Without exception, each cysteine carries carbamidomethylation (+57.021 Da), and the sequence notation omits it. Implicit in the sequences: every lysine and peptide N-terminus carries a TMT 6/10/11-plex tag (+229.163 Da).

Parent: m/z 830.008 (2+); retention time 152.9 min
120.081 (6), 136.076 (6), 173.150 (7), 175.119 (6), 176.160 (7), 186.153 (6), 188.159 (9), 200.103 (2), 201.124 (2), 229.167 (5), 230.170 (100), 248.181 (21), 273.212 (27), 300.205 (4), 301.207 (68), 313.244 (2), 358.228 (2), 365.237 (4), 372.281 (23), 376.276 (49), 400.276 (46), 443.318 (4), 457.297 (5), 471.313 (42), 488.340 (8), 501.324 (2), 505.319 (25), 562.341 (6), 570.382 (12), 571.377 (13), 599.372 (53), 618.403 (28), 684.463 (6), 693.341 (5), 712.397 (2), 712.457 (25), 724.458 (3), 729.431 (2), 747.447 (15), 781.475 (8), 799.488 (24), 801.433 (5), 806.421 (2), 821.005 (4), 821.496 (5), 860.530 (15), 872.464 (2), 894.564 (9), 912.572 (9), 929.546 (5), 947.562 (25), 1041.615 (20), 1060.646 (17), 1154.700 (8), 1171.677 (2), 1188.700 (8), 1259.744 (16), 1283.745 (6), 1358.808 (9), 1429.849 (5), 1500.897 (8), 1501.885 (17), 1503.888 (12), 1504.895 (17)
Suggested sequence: AVAQLSLELEK - 0.99
PTMs: only the fixed ones | Molecular formula: C69[13C]8H133N15[15N]2O22 | Theoretical neutral mass: 1658.0020 Da | Matched intensity: 79% | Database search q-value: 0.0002 | Source protein: Coiled-coil domain-containing protein 127 (CCDC127, Q96BQ5) | Protein's organism: Homo sapiens | Neutral mass: 1658.001 Da | Residues whose order the peaks leave open: none
Labelled peaks: 230.170: whole tag, 301.207: b1, 599.372: b4, 376.276: y1, 400.276: b2, 471.313: b3, 618.403: y3, 273.212: a1, 947.562: y6, 505.319: y2, 712.457: b5, 799.488: b6, 372.281: a2, 1041.615: b8, 1060.646: y7, 1259.744: y9, 747.447: y4, 860.530: y5, 571.377: a4, 912.572: b7, 894.564: b7-H2O, 1358.808: y10, 1154.700: b9, 1188.700: y8, 781.475: b6-H2O, 684.463: a5, 1283.745: b10, 821.496: parent-NH3++, 929.546: y6-H2O, 821.005: parent-H2O++, 443.318: a3, 1171.677: y8-NH3, 200.103: int(AQ), 201.124: int(LS), 729.431: y4-H2O

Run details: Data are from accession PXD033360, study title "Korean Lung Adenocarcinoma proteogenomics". Derived from Homo sapiens. Conditions of this sample: material: lung tissue; clinical group: never-smoker lung adenocarcinoma without EGFR or ALK alteration; extract: tryptic peptides, high-pH reversed-phase fraction, global proteome; fraction: 3. Peptides were produced with trypsin as the protease. Which instrument and fragmentation? Q Exactive and HCD.